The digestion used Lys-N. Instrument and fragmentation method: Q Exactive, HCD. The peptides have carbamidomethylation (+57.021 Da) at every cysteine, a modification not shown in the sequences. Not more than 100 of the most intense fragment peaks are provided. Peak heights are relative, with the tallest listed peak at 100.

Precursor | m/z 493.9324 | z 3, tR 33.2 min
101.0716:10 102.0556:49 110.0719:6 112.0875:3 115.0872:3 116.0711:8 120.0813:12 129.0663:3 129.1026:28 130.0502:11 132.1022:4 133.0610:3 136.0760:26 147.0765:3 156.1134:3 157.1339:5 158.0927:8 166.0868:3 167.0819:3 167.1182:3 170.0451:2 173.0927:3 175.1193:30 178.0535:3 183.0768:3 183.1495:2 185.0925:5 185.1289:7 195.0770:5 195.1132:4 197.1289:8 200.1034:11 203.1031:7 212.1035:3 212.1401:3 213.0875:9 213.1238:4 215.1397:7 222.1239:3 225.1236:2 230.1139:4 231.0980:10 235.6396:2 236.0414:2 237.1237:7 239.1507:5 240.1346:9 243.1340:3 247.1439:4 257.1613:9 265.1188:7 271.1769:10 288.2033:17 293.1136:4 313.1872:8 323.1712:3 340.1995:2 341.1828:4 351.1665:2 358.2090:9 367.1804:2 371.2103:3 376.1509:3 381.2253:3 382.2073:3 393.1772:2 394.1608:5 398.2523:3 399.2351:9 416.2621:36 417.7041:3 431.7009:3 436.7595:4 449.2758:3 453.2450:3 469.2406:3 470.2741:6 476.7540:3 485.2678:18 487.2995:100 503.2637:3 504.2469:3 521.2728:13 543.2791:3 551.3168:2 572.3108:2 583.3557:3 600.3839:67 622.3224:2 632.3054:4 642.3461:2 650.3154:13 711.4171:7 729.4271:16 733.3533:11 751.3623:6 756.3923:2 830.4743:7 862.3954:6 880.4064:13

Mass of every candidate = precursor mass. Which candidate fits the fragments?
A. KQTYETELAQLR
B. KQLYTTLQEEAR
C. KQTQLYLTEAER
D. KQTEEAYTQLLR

Selected: A, KQTYETELAQLR.

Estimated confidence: secure, 99%
Assignments: Imm-Q (101.07), Imm-E (102.06), Imm-R-NH3 (112.09), Imm-Y (136.08), int(LA-CO) (157.13), y_1-NH3 (158.09), y_1 (175.12), int(LA) (185.13), int(AQ) (200.10), int(ET-CO) (203.10), int(QT-H2O) (212.10), int(ET-H2O) (213.09), int(EL-CO) (215.14), int(EL-H2O) (225.12), int(QT) (230.11), int(ET) (231.10), y_4-NH3 2+ (235.64), int(TY-CO) (237.12), b_2-H2O (239.15), b_2-NH3 (240.13), int(EL) (243.13), b_2 (257.16), int(TY) (265.12), y_2-NH3 (271.18), y_2 (288.20), int(YE) (293.11), int(LAQ) (313.19), b_3-H2O (340.20), b_3-NH3 (341.18), b_3 (358.21), b_6-H2O 2+ (367.18), int(TYE-H2O) (376.15), int(QTY) (393.18), int(TYE) (394.16), y_3-H2O (398.25), y_3-NH3 (399.24), y_3 (416.26), b_7-H2O 2+ (431.70), y_4-NH3 (470.27), y_4 (487.30), b_4-H2O (503.26), b_4-NH3 (504.25), b_4 (521.27), y_5-NH3 (583.36), y_5 (600.38), a_5 (622.32), b_5-H2O (632.31), b_5 (650.32), y_6-H2O (711.42), y_6 (729.43), b_6-H2O (733.35), b_6 (751.36), y_7 (830.47), b_7-H2O (862.40), b_7 (880.41)